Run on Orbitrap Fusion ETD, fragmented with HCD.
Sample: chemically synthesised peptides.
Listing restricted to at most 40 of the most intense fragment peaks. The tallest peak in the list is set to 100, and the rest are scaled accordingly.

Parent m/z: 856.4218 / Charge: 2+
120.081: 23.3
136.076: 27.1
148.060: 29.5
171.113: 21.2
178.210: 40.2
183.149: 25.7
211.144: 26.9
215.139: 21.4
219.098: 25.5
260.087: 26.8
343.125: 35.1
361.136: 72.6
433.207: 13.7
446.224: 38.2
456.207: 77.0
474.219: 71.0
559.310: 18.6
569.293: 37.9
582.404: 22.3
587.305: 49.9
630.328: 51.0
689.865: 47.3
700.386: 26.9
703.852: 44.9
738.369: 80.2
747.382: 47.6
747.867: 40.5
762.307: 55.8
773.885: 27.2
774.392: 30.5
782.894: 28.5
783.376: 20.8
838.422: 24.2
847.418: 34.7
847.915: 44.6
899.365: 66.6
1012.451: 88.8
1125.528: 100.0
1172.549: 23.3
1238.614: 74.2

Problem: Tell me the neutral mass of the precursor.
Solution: Multiplying (m/z − 1.00728) by 2 gives a neutral mass of 1710.829 Da.

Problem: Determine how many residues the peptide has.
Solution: Residues: 16.

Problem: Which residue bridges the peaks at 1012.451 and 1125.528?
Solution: Gap: 113.077 | Match: leucine or isoleucine (L/I) | Residue mass: 113.084

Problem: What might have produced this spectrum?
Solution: SGDTLLLLHHGDFSAE
Estimated probability: 0.99

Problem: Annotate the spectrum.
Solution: [(120.081, "F immonium"), (148.060, "y1+"), (215.139, "int TL"), (219.098, "y2+"), (260.087, "b3+"), (343.125, "b4-H2O+"), (361.136, "b4+"), (446.224, "a5+"), (456.207, "b5-H2O+"), (474.219, "b5+"), (559.310, "a6+"), (569.293, "b6-H2O+"), (587.305, "b6+"), (630.328, "b12++"), (700.386, "b7+"), (703.852, "b13++"), (738.369, "b14-H2O++"), (747.382, "b14++"), (762.307, "y7+"), (773.885, "b15-H2O++"), (774.392, "b15-H2O++ iso1"), (782.894, "b15++"), (847.418, "parent-H2O++"), (847.915, "parent-NH3++"), (899.365, "y8+"), (1012.451, "y9+"), (1125.528, "y10+"), (1238.614, "y11+")]